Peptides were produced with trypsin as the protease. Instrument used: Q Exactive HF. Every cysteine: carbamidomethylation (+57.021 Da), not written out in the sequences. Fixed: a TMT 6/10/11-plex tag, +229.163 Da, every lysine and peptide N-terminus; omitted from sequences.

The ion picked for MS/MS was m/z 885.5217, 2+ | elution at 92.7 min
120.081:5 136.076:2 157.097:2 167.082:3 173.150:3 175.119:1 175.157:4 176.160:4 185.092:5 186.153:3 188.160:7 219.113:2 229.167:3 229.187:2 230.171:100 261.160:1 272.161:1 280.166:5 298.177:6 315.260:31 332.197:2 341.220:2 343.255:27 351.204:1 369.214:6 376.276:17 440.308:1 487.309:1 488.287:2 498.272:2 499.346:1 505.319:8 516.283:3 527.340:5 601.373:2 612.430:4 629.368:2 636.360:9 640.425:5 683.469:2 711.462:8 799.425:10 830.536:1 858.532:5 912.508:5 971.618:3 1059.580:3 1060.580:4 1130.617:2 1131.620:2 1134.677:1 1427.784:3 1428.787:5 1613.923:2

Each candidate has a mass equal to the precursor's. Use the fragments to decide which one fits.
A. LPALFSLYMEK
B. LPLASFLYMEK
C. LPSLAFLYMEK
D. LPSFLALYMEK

Which one? C, LPSLAFLYMEK.

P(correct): 99%
Labelled peaks: y1 (376.276) | y2 (505.319) | y3 (636.360) | y4 (799.425) | y5 (912.508) | y6 (1059.580) | y7 (1130.617) | y10 (1427.784) | b1 (343.255) | b2 (440.308) | b3 (527.340) | b4 (640.425) | b5 (711.462) | b6 (858.532) | b7 (971.618) | b8 (1134.677) | y2-18 (487.309) | a1 (315.260) | a3 (499.346) | a4 (612.430) | a5 (683.469) | a6 (830.536) | internal-PS-28 (157.097) | internal-PS-18 (167.082) | internal-PS (185.092) | internal-AF (219.113) | internal-FL (261.160) | internal-SLA (272.161) | internal-PSL-18 (280.166) | internal-PSL (298.177) | internal-LAF (332.197) | internal-PSLA (369.214) | internal-PSLAF (516.283) | internal-PSLAFL (629.368) | immonium F (120.081) | immonium Y (136.076) | whole tag (230.171) | y6 M+1 (1060.580) | y7 M+1 (1131.620)